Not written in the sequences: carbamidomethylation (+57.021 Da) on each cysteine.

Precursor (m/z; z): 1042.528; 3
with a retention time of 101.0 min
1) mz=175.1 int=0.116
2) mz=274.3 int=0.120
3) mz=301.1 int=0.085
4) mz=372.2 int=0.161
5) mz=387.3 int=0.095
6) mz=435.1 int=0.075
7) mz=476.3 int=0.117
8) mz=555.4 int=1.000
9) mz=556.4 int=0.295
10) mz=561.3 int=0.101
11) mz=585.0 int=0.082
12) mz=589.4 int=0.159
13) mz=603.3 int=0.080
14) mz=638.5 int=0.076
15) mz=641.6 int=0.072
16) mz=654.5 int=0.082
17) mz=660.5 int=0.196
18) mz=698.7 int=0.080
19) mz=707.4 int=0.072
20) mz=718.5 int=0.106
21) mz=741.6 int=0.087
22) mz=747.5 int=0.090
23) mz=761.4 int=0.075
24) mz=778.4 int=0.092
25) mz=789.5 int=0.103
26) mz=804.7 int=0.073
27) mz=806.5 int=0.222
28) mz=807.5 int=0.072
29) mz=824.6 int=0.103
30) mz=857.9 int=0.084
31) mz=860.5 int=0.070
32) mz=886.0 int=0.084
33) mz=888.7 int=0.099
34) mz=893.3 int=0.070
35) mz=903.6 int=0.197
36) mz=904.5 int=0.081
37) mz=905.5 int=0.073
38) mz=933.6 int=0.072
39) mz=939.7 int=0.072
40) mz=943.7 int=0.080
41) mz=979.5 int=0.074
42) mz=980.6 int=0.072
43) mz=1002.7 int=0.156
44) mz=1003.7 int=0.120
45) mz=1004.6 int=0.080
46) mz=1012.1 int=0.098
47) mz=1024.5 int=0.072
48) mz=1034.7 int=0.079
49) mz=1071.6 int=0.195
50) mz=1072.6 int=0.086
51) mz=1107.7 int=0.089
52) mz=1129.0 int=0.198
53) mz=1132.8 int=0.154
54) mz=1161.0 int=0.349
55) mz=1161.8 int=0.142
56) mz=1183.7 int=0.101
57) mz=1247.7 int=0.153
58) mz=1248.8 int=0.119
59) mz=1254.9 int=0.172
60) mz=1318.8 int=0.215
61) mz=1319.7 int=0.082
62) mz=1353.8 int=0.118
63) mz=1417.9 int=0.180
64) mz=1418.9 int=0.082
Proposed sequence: WNAYAEAPPAPLLASGVVADEDM[+15.9949]SVPALVR
Match probability: 99%
Alternative assignments: none
PTMs: oxidation on M23; Intensity explained: 61%; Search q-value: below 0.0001; Protein: Uncharacterized protein (TGME49_291650, S8G8L9); Position in protein: 22-51; Taxon: Toxoplasma gondii; Precursor neutral mass: 3124.562 Da; Order not shown by the fragments: W1-N2, Y4-A7, P9-A10, L13-V17, E21-D22, P26-A27
Ions assigned: y5 at 555.4, y23^2 at 1161.0, y5 iso1 at 556.4, b7 at 806.5, y12 at 1318.8, b8 at 903.6, b10 at 1071.6, y13 at 1417.9, b3 at 372.2, b5-NH3 at 589.4, y10 at 1132.8, y11 at 1247.7, y2 at 274.3, y11 iso1 at 1248.8, y1 at 175.1, b6-NH3 at 718.5, b7-NH3 at 789.5, y8 at 888.7, y3 at 387.3, a7 or y15-H2O^2 at 778.4, y7 at 741.6, b10 iso1 at 1072.6, b2 at 301.1, y13 iso1 at 1418.9, y6 at 654.5, y12 iso1 at 1319.7, b8 iso1 at 904.5, y19^2 at 979.5, b7 iso1 at 807.5, a6 at 707.4, b12^2 at 641.6

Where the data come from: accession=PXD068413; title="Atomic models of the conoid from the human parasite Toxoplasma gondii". Species sampled: Toxoplasma gondii. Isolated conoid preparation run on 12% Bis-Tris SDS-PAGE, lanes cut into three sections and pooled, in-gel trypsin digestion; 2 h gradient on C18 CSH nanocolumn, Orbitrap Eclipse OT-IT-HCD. The peptides result from digestion with trypsin. The mass spectrometer was Orbitrap Eclipse. Fragments were measured at unit resolution, so match them within 0.5 m/z.